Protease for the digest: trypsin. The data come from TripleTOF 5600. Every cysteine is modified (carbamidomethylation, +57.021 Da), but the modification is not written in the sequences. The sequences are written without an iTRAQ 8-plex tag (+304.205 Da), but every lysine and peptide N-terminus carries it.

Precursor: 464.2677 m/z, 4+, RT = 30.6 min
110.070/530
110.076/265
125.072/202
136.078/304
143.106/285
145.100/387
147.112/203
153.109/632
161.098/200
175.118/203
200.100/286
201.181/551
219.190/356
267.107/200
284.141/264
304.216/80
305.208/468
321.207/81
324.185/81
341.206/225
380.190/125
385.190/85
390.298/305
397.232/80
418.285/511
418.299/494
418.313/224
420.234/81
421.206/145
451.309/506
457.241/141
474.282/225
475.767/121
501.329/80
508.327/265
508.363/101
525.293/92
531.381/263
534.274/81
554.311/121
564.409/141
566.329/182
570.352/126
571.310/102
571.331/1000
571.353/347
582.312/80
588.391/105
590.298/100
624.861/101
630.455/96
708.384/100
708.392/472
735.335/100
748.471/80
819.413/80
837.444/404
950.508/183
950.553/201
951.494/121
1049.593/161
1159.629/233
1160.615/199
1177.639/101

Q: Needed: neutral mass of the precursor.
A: 1853.042 Da [(m/z − 1.00728) × 4].

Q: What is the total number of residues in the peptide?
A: Residues: 13.

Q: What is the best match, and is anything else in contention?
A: ITSAQVLEHPWIR - 0.99

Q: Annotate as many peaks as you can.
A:
- imm(H), 110.07
- y1, 175.12
- tag ion, 305.21
- int LEH, 380.19
- a1, 390.30
- b1, 418.30
- y3-NH3, 457.24
- y3, 474.28
- y7++, 475.77
- b2-H2O, 501.33
- y8++, 525.29
- int HPWI, 534.27
- y4-NH3, 554.31
- y4, 571.33
- y10++, 624.86
- y5, 708.39
- y6-H2O, 819.41
- y6, 837.44
- y7, 950.51
- y8, 1049.59
- y9-H2O, 1159.63
- y9-NH3, 1160.62
- y9, 1177.64

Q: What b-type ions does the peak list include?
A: b1.

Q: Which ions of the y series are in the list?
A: y1, y3, y4, y5, y6, y7, y8, y9 and y10.

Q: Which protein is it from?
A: non-specific serine/threonine protein kinase (Ahy_B07g088672, A0A444YF72), residues 354 to 366; the same sequence is also encoded elsewhere (other genes: 1).